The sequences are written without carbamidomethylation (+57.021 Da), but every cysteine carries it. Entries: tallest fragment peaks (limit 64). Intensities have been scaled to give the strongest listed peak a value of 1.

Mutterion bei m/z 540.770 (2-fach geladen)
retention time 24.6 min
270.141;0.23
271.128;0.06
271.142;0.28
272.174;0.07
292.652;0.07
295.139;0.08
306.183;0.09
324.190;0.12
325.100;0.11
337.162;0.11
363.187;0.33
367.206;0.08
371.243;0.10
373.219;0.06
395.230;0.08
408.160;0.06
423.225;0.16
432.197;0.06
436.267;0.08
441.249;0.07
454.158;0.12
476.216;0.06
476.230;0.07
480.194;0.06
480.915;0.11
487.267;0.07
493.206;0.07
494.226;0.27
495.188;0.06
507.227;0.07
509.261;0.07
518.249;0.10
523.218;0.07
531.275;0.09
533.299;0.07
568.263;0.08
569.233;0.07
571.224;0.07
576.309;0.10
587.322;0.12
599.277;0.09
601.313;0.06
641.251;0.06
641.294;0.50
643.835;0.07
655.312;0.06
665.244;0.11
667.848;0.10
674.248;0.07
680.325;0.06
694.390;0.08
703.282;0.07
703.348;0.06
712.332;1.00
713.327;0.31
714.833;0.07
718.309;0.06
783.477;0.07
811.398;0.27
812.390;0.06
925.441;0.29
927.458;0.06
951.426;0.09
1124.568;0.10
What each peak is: {"270.141": "b2", "363.187": "y3", "408.160": "FME internal", "423.225": "b4-NH3", "476.216": "y4-H2O", "494.226": "y4", "495.188": "FMES internal", "587.322": "b5", "641.294": "y5", "712.332": "y6", "811.398": "y7", "925.441": "y8"}
Sequence: (ac)-LNVAFMESK
How sure: fairly confident, 90%
Modified residues: acetylation on the N-terminus
Matched intensity: 43%
Bond coverage: 6 of 8
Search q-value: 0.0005
Organism: Homo sapiens
Measured neutral mass: 1079.525 Da
Order not shown by the fragments: E7-K9

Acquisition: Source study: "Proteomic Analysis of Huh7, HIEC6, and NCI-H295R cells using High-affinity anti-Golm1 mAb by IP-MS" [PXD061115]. The sample is from Homo sapiens. Sample conditions: strain: HIEC-6; treatment: anti-Golm1 (GP73) antibody pull-down; extract: immunoprecipitation. Protein cleavage by trypsin. The experiment used Bruker Daltonics timsTOF series as its mass spectrometer.